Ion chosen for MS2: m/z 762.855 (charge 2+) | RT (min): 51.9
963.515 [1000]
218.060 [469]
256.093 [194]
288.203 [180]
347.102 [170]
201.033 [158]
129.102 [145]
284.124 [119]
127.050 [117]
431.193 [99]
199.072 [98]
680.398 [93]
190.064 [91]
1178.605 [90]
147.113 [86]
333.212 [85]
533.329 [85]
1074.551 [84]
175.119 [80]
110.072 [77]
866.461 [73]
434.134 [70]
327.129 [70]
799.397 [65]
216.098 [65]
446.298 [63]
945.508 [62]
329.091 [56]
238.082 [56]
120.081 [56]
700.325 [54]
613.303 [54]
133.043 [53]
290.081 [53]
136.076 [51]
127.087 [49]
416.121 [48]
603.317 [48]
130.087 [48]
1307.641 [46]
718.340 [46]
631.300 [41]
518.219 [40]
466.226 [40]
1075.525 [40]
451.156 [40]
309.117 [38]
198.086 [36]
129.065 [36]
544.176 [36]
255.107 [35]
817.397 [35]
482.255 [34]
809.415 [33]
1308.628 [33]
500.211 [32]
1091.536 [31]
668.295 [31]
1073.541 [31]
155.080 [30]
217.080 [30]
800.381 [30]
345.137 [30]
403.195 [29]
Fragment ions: 120.081 (immonium F); 127.087 (internal-PG-CO); 129.102 (y(1)-H2O); 130.087 (y(1)-NH3); 133.043 (immonium C(cam)); 147.113 (y(1)); 155.080 (internal-PG); 190.064 (a(2)); 198.086 (internal-SQ-H2O); 216.098 (internal-SQ); 218.060 (b(2)); 284.124 (internal-PGE); 290.081 (internal-C(+57.02)E); 329.091 (b(3)-H2O); 333.212 (y(3)); 347.102 (b(3)); 416.121 (b(4)-H2O); 431.193 (internal-PGEF); 434.134 (b(4)); 446.298 (y(4)); 533.329 (y(5)); 680.398 (y(6)); 866.461 (y(8)); 945.508 (y(9)-H2O); 963.515 (y(9)); 1074.551 (y(10)-NH3); 1178.605 (y(11)); 1307.641 (y(12))
Match: GC(+57.02)ESQPGEFSLSVK - 0.99
Molecular formula: C64H101N17O24S | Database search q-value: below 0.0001 | Protein match: Growth factor receptor-bound protein 2 (DPMN_030915, A0A9D4RHJ1) | Position in protein: 93-106 | Organism: Dreissena polymorpha | Order not fixed by the main ion series: G1-C2, G7-E8, S12-V13

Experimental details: Origin (species): Dreissena polymorpha. Digestion enzyme: trypsin. For these measurements the instrument was Q Exactive.